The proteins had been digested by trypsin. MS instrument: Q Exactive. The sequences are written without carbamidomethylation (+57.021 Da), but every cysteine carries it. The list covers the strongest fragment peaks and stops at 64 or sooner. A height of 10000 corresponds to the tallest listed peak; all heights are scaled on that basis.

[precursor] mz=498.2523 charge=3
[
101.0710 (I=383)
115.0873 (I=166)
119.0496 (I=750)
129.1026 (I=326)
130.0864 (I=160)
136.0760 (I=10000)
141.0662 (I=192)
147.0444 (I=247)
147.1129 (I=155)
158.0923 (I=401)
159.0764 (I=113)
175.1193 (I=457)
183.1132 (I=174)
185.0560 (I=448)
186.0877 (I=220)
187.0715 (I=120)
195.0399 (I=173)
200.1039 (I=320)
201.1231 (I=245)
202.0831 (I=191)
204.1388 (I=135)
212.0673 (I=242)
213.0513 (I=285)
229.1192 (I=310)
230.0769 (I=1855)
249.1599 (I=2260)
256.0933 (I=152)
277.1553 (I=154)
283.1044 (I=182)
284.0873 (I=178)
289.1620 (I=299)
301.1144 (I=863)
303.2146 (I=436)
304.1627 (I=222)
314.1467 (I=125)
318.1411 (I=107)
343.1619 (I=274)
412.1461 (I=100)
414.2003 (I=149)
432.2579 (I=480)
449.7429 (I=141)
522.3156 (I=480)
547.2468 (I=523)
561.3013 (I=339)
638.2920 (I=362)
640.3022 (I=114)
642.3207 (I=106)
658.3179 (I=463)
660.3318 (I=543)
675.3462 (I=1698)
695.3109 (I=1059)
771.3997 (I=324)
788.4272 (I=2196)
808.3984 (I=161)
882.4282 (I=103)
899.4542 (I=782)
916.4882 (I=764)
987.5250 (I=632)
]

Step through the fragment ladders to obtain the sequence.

Since the precursor at m/z 498.2523 has charge 3+, its neutral mass is 1491.735 Da.

Stepping through the y ions from the C-terminus, beginning from water plus a proton (19.018):
y1 147.1129: +128.0951 = K
y2 303.2146: +156.1017 = R
y3 432.2579: +129.0433 = E
y4 561.3013: +129.0434 = E
y5 675.3462: +114.0449 = N
y6 788.4272: +113.0810 = L/I
y7 916.4882: +128.0610 = Q
y8 987.5250: +71.0368 = A
From the final y ion to the full peptide (MH+): 505.22 = an unread stretch

So far the sequence reads (505.22 Da)AQLNEERK, with masses in place of the unread parts. L stands for leucine or isoleucine, which have the same mass.

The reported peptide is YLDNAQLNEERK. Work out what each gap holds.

Gap 505.22 -> YLDN (505.217)
The peptide's calculated mass is 1491.732 Da.

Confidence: firm
Annotation:
147.1129: y(1)
303.2146: y(2)
432.2579: y(3)
561.3013: y(4)
675.3462: y(5)
788.4272: y(6)
916.4882: y(7)
987.5250: y(8)
277.1553: b(2)
129.1026: y(1)-H2O
130.0864: y(1)-NH3
658.3179: y(5)-NH3
771.3997: y(6)-NH3
899.4542: y(7)-NH3
449.7429: y(7)-H2O(2+)
249.1599: a(2)
158.0923: internal-NA-CO
186.0877: internal-NA
200.1039: internal-AQ
201.1231: internal-LD-CO
202.0831: internal-DN-CO
229.1192: internal-LD
230.0769: internal-DN
301.1144: internal-DNA
314.1467: internal-NAQ
343.1619: internal-LDN
414.2003: internal-LDNA
101.0710: Imm-Q
136.0760: Imm-Y